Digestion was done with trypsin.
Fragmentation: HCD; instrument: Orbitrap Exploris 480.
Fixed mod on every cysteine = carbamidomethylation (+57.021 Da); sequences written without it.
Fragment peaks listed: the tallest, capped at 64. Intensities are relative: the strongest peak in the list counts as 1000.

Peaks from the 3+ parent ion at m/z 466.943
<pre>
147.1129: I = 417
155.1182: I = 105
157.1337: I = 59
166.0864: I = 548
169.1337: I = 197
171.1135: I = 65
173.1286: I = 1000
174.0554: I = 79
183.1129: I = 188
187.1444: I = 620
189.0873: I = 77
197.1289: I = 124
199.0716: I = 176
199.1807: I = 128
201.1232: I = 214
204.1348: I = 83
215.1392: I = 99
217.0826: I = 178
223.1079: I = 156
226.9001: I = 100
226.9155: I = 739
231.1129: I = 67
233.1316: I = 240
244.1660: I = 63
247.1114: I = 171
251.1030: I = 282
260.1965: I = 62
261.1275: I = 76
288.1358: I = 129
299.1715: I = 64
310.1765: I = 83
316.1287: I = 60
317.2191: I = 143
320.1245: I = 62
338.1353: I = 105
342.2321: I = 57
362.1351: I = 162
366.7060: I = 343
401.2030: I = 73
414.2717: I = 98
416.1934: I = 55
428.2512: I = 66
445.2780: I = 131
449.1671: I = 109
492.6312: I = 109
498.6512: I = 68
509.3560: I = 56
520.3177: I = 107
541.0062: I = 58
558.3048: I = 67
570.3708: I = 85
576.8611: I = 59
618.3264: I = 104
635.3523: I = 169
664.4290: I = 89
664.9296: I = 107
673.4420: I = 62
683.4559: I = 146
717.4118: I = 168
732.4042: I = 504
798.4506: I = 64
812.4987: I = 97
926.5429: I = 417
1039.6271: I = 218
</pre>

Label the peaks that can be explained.
* 147.1129 = y1 +K
* 260.1965 = y2 +L
* 317.2191 = y3 +G
* 414.2717 = y4 +P
* 570.3708 = y5 +R
* 683.4559 = y6 +L
* 342.2321 = y6++
* 812.4987 = y7 +E
* 926.5429 = y8 +N
* 1039.6271 = y9 +L
* 520.3177 = y9++
* 576.8611 = y10++ +I
* 247.1114 = b2 +VM(ox)
* 183.1129 = b2-CH4SO

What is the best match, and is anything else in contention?
1) VM(ox)ILNELRPGLK (almost certain)

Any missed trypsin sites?
The peptide contains none.

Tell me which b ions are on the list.
b2.

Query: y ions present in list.
y1, y2, y3, y4, y5, y6, y7, y8, y9 and y10.